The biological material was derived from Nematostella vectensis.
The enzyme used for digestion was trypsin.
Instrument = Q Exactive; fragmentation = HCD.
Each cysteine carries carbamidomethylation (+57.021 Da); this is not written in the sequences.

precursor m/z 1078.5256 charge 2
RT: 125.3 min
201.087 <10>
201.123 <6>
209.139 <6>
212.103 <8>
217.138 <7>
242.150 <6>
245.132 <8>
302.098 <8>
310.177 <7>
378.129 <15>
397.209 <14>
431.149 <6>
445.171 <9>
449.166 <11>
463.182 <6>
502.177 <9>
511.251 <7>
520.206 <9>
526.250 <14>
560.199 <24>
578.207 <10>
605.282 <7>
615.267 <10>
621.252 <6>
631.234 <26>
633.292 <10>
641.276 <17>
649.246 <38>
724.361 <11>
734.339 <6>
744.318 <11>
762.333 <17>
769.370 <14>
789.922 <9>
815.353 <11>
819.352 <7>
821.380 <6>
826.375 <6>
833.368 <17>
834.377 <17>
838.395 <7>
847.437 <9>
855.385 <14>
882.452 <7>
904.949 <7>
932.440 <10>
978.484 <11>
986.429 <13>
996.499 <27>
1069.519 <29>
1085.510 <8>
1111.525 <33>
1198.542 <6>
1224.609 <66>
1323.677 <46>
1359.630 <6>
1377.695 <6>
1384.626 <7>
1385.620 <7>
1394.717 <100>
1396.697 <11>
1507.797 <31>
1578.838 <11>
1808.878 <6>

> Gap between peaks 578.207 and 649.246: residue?
The step is 71.039; alanine (A) has residue mass 71.037 and matches it.

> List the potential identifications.
#1 EAFDDAIAVLDNLKDESYK: very strong, 99%

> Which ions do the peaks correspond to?
- y2+, 310.177
- y3+, 397.209
- y4+, 526.250
- y5+, 641.276
- y6+, 769.370
- y7+, 882.452
- y8+, 996.499
- y9+, 1111.525
- y10+, 1224.609
- y11+, 1323.677
- y12+, 1394.717
- y13+, 1507.797
- y14+, 1578.838
- y14++, 789.922
- y15++, 847.437
- y16+, 1808.878
- y16++, 904.949
- y17++, 978.484
- b2+, 201.087
- b4+, 463.182
- b5+, 578.207
- b6+, 649.246
- b7+, 762.333
- b8+, 833.368
- b9+, 932.440
- y12-NH3+, 1377.695
- b4-H2O+, 445.171
- b5-H2O+, 560.199
- b6-H2O+, 631.234
- b7-H2O+, 744.318
- b8-H2O+, 815.353
- a6+, 621.252
- a7+, 734.339
- precursor-H2O++, 1069.519
- int(DDA), 302.098
- int(FDD), 378.129
- int(AFDD), 449.166
- b8+ M+1, 834.377

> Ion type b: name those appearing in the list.
b2, b4, b5, b6, b7, b8 and b9.

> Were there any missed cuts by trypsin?
The count is 1, after K14.

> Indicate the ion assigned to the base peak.
The peak at m/z 1394.717 is assigned to y12+, which represents the last 12 residues (AVLDNLKDESYK), charge 1+.